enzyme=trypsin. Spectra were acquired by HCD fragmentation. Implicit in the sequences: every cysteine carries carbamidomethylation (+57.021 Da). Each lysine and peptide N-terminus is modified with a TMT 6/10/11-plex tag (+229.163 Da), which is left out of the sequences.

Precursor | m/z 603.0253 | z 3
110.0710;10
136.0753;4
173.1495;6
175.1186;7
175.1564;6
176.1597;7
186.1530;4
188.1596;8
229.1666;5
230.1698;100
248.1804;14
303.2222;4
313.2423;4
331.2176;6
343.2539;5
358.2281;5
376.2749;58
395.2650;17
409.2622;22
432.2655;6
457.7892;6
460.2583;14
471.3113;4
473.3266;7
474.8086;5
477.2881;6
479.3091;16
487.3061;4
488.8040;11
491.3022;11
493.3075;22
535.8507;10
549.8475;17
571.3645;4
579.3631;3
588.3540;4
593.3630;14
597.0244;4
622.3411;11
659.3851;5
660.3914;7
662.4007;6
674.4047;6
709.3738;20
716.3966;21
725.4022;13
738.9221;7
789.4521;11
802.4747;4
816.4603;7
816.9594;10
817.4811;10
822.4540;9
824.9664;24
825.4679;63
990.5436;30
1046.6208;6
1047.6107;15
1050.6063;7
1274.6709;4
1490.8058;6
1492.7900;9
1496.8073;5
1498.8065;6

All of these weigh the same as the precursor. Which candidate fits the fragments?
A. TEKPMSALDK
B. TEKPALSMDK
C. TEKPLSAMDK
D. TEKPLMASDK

Selected: B, TEKPALSMDK.

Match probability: 0.99
Fragment assignments: 230.1698 [cleaved tag] | 376.2749 [y1] | 990.5436 [y7] | 493.3075 [b5^2] | 409.2622 [b3^2] | 716.3966 [b9^2] | 709.3738 [y4] | 549.8475 [b6^2] | 460.2583 [b2] | 593.3630 [b7^2] | 491.3022 [y2] | 622.3411 [y3] | 822.4540 [y5] | 738.9221 [y9^2] | 674.4047 [y8^2] | 331.2176 [b1] | 457.7892 [b4^2] | 432.2655 [a2] | 303.2222 [a1] | 597.0244 [precursor-18^3]